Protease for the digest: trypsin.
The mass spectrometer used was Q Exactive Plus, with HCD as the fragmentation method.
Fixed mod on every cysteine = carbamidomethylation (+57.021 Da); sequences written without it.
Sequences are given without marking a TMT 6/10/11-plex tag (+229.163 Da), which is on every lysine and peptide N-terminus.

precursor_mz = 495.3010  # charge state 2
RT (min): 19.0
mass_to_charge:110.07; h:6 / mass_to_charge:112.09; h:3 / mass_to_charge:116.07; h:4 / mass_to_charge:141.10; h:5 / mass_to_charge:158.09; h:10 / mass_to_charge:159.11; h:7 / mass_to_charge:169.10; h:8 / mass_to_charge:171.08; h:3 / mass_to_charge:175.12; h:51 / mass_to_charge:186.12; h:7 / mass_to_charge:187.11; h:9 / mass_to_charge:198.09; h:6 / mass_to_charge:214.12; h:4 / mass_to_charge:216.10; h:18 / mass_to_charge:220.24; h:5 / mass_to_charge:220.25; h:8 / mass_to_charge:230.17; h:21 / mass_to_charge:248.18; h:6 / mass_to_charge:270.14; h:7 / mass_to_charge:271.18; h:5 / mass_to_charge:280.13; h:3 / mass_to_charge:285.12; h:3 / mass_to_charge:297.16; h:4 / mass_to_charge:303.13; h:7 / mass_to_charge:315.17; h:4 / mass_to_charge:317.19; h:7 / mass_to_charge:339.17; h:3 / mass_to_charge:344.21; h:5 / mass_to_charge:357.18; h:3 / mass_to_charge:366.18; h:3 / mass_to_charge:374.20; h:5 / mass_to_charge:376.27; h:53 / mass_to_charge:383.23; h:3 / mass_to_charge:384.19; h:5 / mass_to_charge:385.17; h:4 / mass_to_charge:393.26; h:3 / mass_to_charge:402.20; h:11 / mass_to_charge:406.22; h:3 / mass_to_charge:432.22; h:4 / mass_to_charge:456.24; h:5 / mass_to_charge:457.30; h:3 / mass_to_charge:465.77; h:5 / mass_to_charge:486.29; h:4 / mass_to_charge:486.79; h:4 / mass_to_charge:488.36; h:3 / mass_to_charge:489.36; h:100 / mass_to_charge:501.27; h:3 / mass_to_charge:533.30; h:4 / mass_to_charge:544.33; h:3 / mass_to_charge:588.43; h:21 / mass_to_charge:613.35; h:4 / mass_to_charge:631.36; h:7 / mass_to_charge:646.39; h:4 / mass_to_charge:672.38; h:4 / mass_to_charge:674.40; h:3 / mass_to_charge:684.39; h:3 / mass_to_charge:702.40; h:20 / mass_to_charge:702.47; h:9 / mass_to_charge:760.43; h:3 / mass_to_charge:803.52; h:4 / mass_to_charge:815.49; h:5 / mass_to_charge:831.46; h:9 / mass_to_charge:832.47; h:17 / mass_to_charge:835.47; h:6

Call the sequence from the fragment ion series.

In neutral form, the 2+ precursor at m/z 495.3010 has a mass of 988.587 Da.

For the y series, read from the C-terminus and start from water plus a proton (19.018):
y1 175.12: +156.10 = R
y(n) 533.30: +358.18 = residues not identified by this step
y(n) 646.39: +113.09 = L/I
Spacing between the final y ion and MH+: 343.20 = N with the terminal +229.16

The b ladder begins at 1.007 (a proton) and is read from the N-terminus:
b1 344.21: +343.20 = N with the terminal +229.16
b2 457.30: +113.09 = L/I
b3 544.33: +87.03 = S
b4 631.36: +87.03 = S
b5 702.40: +71.04 = A
b6 815.49: +113.09 = L/I
MH+ - H2O - last b ion: 156.09 = R

It matches NISSAIR, which is 988.587 Da by calculation. Telling L from I takes more than these masses.

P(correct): 99%
Peak identities:
  112.09 R-NH3 immonium
  158.09 y1-NH3
  175.12 y1
  230.17 tag ion
  271.18 y2-NH3
  344.21 b1
  457.30 b2
  486.29 p-H2O^2
  486.79 p-NH3^2
  533.30 y5
  544.33 b3
  613.35 b4-H2O
  631.36 b4
  646.39 y6
  674.40 a5
  684.39 b5-H2O
  702.40 b5
  815.49 b6